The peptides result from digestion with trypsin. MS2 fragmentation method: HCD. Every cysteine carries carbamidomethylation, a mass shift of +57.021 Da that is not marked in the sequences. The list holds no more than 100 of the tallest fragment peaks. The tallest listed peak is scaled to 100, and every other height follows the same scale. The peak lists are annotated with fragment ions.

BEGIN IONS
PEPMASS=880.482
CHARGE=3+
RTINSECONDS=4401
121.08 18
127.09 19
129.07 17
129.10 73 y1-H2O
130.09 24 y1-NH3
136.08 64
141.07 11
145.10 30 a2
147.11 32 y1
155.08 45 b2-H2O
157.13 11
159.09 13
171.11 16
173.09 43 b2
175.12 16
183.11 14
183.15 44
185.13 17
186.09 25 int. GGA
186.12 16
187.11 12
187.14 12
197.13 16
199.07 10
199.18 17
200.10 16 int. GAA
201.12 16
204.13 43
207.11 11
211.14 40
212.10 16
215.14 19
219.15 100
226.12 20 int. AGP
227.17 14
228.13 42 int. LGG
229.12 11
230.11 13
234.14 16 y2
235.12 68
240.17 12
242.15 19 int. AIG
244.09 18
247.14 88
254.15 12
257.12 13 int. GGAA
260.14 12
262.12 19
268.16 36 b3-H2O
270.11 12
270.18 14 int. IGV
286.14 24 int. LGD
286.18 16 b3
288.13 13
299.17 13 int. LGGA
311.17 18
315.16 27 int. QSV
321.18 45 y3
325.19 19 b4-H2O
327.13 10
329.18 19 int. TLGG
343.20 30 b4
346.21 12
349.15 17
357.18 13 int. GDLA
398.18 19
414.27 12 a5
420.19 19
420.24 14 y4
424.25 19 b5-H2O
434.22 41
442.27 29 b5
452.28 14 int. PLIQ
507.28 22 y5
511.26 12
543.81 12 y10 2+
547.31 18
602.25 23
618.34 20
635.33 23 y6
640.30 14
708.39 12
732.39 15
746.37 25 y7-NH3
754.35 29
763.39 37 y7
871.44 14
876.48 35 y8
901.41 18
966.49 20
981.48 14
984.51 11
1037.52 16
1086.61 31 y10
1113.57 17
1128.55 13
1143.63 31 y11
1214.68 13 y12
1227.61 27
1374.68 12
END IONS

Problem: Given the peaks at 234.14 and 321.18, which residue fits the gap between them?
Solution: It works out to 87.04, which fits serine (S) (residue mass 87.03).

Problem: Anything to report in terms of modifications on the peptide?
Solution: None.

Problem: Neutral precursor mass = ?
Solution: (m/z − 1.00728) × 3 = 2638.424 Da.

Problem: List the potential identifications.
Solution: TAIGVLGDLADTLGGAAGPLIQQSVSSK, probability 99%
Likely also present: VFVQPHYLENFVQASFNALTEGK, charge 3, m/z 880.11; its peaks: y2 (204.13) | b2 (247.14) | b3 (346.21) | y4 (434.22) | y5 (547.31) | y6 (618.34) | b6 (708.39) | y7 (732.39) | b7 (871.44) | y9 (966.49) | y10 (1037.52) | b9 (1113.57) | b10 (1227.61) | b11 (1374.68)